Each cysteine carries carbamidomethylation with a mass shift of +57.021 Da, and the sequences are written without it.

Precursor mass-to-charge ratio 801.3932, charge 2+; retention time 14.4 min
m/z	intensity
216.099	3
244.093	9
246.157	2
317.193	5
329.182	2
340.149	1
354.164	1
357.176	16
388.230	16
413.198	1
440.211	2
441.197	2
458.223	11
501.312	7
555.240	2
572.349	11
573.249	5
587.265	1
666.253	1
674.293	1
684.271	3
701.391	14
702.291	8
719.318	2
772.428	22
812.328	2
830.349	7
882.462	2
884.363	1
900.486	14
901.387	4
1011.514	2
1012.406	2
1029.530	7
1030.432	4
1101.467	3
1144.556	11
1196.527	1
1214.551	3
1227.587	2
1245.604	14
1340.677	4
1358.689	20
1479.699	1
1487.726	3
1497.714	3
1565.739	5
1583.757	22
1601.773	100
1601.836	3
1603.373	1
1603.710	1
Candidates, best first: {"NELTDEQAEAIAAAR": 0.99}
Mods: none
Chemical formula: C65H108N20O27
Calculated mass: 1600.7693 Da
Error: +1.6 ppm
Protein match: Transcriptional regulator, TraR/DksA family (Amuc_0096, B2ULP7)
Location: 32-46
Observed mass: 1600.772 Da
Order taken from the database: A14-R15
Assignments:
  246.157 y2
  317.193 y3
  388.230 y4
  501.312 y5
  572.349 y6
  701.391 y7
  772.428 y8
  900.486 y9
  1029.530 y10
  1144.556 y11
  1245.604 y12
  1358.689 y13
  1487.726 y14
  244.093 b2
  357.176 b3
  458.223 b4
  573.249 b5
  702.291 b6
  830.349 b7
  901.387 b8
  1030.432 b9
  1101.467 b10
  1214.551 b11
  1011.514 y10-H2O
  1227.587 y12-H2O
  1340.677 y13-H2O
  340.149 b3-NH3
  440.211 b4-H2O
  441.197 b4-NH3
  555.240 b5-H2O
  884.363 b8-NH3
  216.099 a2
  329.182 a3
  674.293 a6
  1601.773 precursor

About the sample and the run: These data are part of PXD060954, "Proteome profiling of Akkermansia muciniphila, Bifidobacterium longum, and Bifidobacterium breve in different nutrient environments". Sample origin: Akkermansia muciniphila ATCC BAA-835. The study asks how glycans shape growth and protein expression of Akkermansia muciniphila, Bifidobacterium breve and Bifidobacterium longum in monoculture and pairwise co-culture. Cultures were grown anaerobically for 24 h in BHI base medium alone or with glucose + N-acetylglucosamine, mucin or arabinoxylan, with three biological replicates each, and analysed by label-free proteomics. Conditions of this sample: strain: ATCC BAA-835; treatment: monoculture; medium: BHI base medium; material: cell pellet; time: 24 h. The digesting enzyme was trypsin. Recorded on timsTOF Pro.